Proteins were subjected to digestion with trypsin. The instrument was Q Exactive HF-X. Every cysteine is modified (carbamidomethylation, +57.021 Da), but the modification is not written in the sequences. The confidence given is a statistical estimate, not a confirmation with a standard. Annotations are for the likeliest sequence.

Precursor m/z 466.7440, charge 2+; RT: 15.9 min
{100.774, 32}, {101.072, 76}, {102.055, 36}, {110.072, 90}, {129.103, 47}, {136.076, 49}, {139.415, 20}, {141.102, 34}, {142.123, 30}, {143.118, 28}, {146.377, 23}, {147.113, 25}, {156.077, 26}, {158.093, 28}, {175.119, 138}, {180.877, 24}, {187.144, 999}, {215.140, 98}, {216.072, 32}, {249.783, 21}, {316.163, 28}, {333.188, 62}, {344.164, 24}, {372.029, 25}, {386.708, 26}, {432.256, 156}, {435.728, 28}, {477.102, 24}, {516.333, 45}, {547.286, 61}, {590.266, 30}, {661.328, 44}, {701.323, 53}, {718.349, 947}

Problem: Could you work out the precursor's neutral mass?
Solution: 931.473 Da, i.e. (m/z − 1.00728) × 2.

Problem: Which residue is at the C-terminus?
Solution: Residue: arginine (R).

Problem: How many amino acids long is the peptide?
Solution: Peptide length = 9 residues.

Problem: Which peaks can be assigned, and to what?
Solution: y1 +R (175.119); y3 +SA (333.188); y4 +V (432.256); y5 +D (547.286); y6 +N (661.328); y7 +G (718.349); b2 +TI (215.140); y1-NH3 (158.093); y3-NH3 (316.163); y7-NH3 (701.323); a2 (187.144)

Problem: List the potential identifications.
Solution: TIGNDVSAR
Confidence: secure

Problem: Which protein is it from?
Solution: Protein Rv2993c (Rv2993c, I6Y276, Mycobacterium tuberculosis), residues 141 to 149.

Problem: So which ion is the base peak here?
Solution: Identity of m/z 187.144: a2 - the first 2 residues (TI), charge 1+, minus CO.

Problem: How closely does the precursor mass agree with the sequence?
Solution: Compared with the calculated m/z (466.7434), the error amounts to +1.2 ppm.

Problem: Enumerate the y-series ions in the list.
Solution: y1, y3, y4, y5, y6 and y7.